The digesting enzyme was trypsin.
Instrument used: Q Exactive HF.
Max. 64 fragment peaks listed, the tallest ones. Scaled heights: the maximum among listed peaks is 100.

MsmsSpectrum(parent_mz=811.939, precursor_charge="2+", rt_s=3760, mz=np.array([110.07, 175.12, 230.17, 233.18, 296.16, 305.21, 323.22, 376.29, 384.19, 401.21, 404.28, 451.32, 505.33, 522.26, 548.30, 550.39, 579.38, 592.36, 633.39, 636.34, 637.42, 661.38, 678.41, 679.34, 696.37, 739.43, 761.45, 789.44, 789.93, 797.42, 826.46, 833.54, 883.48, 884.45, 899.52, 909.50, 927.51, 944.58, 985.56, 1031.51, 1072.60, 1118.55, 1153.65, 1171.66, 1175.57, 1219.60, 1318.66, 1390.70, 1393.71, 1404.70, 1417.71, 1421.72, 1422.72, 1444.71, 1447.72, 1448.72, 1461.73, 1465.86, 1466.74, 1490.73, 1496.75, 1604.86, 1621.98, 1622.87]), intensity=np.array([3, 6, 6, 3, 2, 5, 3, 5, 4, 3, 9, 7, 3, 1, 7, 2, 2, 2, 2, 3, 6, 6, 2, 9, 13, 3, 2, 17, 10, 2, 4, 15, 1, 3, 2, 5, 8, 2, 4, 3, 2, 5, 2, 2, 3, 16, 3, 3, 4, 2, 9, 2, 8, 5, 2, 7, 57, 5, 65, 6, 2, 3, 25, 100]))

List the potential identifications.
[+304.2071]-VTSFSTPPTPER (confidence 0.99)

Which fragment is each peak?
175.12 -> y1, 305.21 -> cleaved tag, 376.29 -> a1, 384.19 -> y3-NH3, 401.21 -> y3, 404.28 -> b1, 505.33 -> b2, 592.36 -> b3, 679.34 -> y6-NH3, 696.37 -> y6, 739.43 -> b4, 797.42 -> y7, 826.46 -> b5, 884.45 -> y8, 899.52 -> a6, 909.50 -> b6-H2O, 927.51 -> b6, 1031.51 -> y9, 1118.55 -> y10, 1219.60 -> y11, 1622.87 -> prec

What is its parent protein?
Uncharacterized protein KIAA0930 homolog (Q4G008), residues 285 to 296; it is shared, with other genes numbering 1.

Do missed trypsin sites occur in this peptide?
No.